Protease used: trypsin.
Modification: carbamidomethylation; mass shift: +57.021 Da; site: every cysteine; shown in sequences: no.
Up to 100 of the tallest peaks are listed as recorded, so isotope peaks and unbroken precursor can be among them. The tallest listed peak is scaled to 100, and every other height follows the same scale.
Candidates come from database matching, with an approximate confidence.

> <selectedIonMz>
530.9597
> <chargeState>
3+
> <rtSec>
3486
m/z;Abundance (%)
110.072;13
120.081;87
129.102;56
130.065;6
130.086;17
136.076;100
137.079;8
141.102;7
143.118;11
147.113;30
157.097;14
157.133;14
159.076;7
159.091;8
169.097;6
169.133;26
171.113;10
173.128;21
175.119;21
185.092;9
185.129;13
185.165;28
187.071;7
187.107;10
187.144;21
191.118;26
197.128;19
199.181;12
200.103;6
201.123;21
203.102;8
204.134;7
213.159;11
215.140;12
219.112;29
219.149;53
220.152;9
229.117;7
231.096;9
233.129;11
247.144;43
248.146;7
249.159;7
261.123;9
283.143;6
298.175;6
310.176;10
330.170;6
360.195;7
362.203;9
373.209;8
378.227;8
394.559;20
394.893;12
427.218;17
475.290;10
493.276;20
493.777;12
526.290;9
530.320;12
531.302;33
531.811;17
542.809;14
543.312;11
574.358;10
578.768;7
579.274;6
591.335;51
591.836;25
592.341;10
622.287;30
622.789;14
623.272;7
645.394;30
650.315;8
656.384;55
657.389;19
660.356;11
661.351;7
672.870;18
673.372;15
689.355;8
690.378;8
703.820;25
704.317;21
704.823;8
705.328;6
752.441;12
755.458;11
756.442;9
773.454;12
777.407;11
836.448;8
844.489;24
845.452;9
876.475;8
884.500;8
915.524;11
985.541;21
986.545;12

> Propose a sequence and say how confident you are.
VFYPVTEVPAKGAGR - 99%

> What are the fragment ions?
136.08 imm. Y, 120.08 imm. F, 656.38 y7, 219.15 a2, 591.34 y12 2+, 247.14 b2, 591.84 y12 2+ iso1, 985.54 y10, 175.12 y1, 493.28 y10 2+, 394.56 y12 3+, 657.39 y7 iso1, 672.87 y13 2+, 427.22 PVTE internal, 673.37 y13 2+ iso1, 542.81 y11 2+, 986.55 y10 iso1, 394.89 y12 3+ iso1, 493.78 y10 2+ iso1, 755.46 y8, 543.31 y11 2+ iso1, 592.34 y12 2+ iso2, 220.15 a2 iso1, 526.29 PVTEV internal, 378.23 y8 2+, 137.08 imm. Y iso1, 689.36 b6-H2O, 884.50 y9, 360.20 y4, 248.15 b2 iso1, 298.18 PVT internal